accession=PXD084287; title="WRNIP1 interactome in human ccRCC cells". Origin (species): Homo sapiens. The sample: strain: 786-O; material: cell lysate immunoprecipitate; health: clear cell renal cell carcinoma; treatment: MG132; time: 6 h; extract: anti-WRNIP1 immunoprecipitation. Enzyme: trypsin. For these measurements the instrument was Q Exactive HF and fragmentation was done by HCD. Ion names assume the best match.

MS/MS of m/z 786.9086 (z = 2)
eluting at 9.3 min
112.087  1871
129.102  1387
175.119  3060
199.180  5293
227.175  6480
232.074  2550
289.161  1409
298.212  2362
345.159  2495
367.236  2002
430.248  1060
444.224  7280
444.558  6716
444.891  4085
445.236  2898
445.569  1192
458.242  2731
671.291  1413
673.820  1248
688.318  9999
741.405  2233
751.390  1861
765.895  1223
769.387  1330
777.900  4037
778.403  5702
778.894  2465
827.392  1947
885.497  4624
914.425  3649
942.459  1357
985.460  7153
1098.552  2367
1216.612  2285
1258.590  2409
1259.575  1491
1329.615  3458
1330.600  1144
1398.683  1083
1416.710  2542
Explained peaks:
175.119 y1
688.318 y6
673.820 y12(2+)
227.175 b2
298.212 b3
458.242 b4
885.497 b8
1398.683 b13
671.291 y6-NH3
827.392 y7-NH3
914.425 y8-NH3
985.460 y9-NH3
1098.552 y10-NH3
1329.615 y12-NH3
199.180 a2
430.248 a4
777.900 p-H2O(2+)
232.074 AC[Carbamidomethyl] internal
345.159 LAC[Carbamidomethyl] internal
112.087 immonium R-NH3
778.403 p-H2O(2+) M+1
Proposed peptides:
  LLAC[Carbamidomethyl]IASRPGQC[Propionamide]GR 0.35